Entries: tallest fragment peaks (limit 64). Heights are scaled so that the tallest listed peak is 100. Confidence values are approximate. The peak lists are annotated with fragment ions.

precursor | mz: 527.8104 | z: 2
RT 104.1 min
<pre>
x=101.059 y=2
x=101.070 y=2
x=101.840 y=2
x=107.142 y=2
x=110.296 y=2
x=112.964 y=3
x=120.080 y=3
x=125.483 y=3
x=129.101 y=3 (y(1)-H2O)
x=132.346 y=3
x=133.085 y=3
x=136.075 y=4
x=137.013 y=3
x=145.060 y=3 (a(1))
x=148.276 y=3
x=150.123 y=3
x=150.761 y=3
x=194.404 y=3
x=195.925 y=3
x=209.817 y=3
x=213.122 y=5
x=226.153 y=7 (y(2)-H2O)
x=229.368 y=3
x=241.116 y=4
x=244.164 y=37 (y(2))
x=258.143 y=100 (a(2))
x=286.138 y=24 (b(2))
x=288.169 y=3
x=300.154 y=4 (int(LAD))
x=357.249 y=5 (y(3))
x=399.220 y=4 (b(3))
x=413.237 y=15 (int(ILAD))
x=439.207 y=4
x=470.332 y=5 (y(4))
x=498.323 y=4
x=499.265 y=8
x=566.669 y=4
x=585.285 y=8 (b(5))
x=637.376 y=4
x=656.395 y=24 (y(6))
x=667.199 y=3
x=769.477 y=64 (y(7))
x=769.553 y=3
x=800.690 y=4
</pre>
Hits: {"[Carbamidomethyl]-DILADLIPK": "moderate"}

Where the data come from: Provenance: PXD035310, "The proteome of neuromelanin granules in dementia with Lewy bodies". Taxonomy: Homo sapiens. Digested with trypsin. The peptide ions were fragmented by HCD; the mass spectrometer was Orbitrap Fusion Lumos.